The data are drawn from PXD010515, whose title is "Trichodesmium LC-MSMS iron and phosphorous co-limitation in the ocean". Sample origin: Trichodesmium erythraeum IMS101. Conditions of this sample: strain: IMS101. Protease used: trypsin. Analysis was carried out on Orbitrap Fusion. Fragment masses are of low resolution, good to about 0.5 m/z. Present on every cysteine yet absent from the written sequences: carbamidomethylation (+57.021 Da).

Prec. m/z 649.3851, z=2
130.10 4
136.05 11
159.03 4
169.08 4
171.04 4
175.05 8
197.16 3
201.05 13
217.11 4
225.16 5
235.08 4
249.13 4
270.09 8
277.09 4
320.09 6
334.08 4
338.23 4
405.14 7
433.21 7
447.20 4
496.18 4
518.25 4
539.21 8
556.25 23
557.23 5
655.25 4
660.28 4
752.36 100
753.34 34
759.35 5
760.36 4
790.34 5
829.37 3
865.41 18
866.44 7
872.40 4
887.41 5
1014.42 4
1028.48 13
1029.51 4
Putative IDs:
#1 LGVYLPVPGINR: 99%
Monoisotopic mass: 1296.7554 Da | Bonds covered: 7 of 11 | Taxon: Trichodesmium erythraeum | Neutral mass: 1296.756 Da
Marked peaks:
imm(Y) 136.05
b2 171.04
y1 175.05
b3 270.09
a4 405.14
b4 433.21
a5 518.25
y5-NH3 539.21
y5 556.25
y5 isotope 557.23
y6 655.25
y7 752.36
y7 isotope 753.34
y8 865.41
y8 isotope 866.44
y9 1028.48
y9 isotope 1029.51